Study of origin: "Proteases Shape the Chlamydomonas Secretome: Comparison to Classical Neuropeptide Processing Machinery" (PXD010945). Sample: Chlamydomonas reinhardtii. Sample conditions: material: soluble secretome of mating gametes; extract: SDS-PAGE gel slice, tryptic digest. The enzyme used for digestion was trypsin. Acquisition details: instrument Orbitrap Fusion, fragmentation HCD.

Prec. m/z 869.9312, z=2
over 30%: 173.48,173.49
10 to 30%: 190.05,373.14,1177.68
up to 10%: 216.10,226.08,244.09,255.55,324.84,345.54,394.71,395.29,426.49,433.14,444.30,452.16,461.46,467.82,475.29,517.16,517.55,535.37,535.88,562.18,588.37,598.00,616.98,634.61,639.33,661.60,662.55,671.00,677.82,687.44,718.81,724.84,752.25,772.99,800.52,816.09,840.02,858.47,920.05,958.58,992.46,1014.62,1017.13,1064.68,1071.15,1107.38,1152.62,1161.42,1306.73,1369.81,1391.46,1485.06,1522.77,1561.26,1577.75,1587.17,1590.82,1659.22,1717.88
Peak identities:
mz,ion
475.29,y5+
588.37,y6+
687.44,y7+
800.52,y8+
1014.62,y10+
1177.68,y11+
1306.73,y12+
190.05,b1+
433.14,b3+
562.18,b4+
Suggested sequence: (+42.01)-M(+15.99)NEEYDVIVLGTGLK [confident, 99%]
Formula: C76H123N17O27S
Calculated mass: 1737.8495 Da
Intensity explained: 19%
Measured neutral mass: 1737.848 Da
Order not fixed by the main ion series: N2-E3, D6-V7, G11-K15